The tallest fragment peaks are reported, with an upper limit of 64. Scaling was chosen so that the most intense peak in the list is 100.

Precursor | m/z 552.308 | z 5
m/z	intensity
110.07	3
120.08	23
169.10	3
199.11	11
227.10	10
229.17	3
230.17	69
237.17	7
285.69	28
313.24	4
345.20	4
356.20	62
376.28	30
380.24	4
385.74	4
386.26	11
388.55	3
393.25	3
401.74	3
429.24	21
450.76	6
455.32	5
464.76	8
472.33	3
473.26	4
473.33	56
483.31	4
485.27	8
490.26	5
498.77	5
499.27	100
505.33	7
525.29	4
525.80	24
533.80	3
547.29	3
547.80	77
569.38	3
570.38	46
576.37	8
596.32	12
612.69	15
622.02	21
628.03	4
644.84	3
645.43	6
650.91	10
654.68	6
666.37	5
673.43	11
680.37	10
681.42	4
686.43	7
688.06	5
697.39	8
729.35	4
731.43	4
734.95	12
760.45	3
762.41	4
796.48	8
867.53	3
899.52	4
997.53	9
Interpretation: [TMT6plex]-DQLRDAS[Phospho]PPPAFK[TMT6plex]PEPPK[TMT6plex]
How sure: almost certain, 99%
Mods: a TMT 6/10/11-plex tag on the N-terminus, phosphorylation on S7, a TMT 6/10/11-plex tag on K13 and a TMT 6/10/11-plex tag on K18 | Monoisotopic mass: 2756.4871 Da | Cleavages seen: 11 of 17 | Source protein: Tight junction protein 2 (Tjp2, Q9Z0U1) | Taxon: Mus musculus | Measured neutral mass: 2756.504 Da | Order taken from the database: L3-D5, S7-P9, F12-K13, P14-E15
Ions assigned: y1 +K[TMT6plex] (376.28) | y2 +P (473.33) | y2++ (237.17) | y3 +P (570.38) | y3++ (285.69) | y5 +PE (796.48) | y7++ +FK[TMT6plex] (650.91) | y8++ +A (686.43) | y9++ +P (734.95) | b1 +[TMT6plex]-D (345.20) | b2 +Q (473.26) | b5++ +LRD (429.24) | b6++ +A (464.76) | b11++ (729.35) | b13+++ +FK[TMT6plex] (654.68) | y2-H2O (455.32) | y4-H2O (681.42) | b7-H3PO4 (997.53) | b7-H3PO4++ (499.27) | b8-H3PO4++ (547.80) | b9-H3PO4++ (596.32) | b10-H3PO4++ (644.84) | b11-H3PO4++ (680.37) | internal PA (169.10) | internal PE-CO (199.11) | internal PE (227.10) | internal FK[TMT6plex] (505.33) | internal AFK[TMT6plex] (576.37) | internal PAFK[TMT6plex] (673.43) | internal FK[TMT6plex]PE (731.43) | internal PPPAFK[TMT6plex] (867.53) | internal PAFK[TMT6plex]PE (899.52) | imm(F) (120.08) | tag ion (230.17)

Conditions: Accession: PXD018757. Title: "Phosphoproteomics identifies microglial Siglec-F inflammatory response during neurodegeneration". Sample origin: Mus musculus. Experimental condition: method: TMT labelled, phosphopeptide enrichment, LC-MS/MS. Protease used: trypsin. Fragmentation: HCD.